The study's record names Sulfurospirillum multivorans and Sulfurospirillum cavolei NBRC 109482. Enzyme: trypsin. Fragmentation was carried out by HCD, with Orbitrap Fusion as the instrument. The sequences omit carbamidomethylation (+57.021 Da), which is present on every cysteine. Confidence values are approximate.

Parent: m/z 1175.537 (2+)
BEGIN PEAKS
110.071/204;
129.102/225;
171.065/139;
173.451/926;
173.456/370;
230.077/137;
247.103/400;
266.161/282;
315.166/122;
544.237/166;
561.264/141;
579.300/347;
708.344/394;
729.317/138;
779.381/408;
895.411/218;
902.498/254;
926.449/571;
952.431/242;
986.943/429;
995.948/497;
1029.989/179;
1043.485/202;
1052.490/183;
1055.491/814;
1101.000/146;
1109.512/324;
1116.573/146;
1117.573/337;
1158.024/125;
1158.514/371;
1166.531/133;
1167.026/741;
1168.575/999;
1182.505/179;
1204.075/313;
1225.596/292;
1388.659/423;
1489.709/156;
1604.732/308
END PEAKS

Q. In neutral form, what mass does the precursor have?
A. Taking the proton mass 1.00728 off the m/z and then multiplying by 2 gives 2349.059 Da.

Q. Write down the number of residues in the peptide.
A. The peptide has 21 residues.

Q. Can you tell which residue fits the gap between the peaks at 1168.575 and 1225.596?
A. Gap 57.021: glycine (G), residue mass 57.021.

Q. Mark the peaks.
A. H immonium (110.071), y_2-NH3 (230.077), y_2 (247.103), b_2 (266.161), internal NSI (315.166), y_5-NH3 (544.237), y_5 (561.264), b_5 (579.300), b_6 (708.344), y_7-NH3 (729.317), b_7 (779.381), b_16(2+) (895.411), b_8 (926.449), b_17(2+) (952.431), b_18-H2O(2+) (986.943), b_18(2+) (995.948), b_19-H2O(2+) (1043.485), b_19(2+) (1052.490), b_9 (1055.491), b_20-NH3(2+) (1101.000), b_20(2+) (1109.512), precursor-H2O(2+) (1166.531), precursor-NH3(2+) (1167.026), b_10 (1168.575), y_11 (1182.505), b_11 (1225.596), b_12 (1388.659), b_13 (1489.709), b_14 (1604.732)

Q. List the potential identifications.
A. HKNAQEAFELGYTDGQNSINN - 99%

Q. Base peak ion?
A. The ion b_10 accounts for m/z 1168.575: the first 10 residues (HKNAQEAFEL), charge 1+.

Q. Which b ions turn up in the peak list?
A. b2, b5, b6, b7, b8, b9, b10, b11, b12, b13, b14, b16, b17, b18, b19 and b20.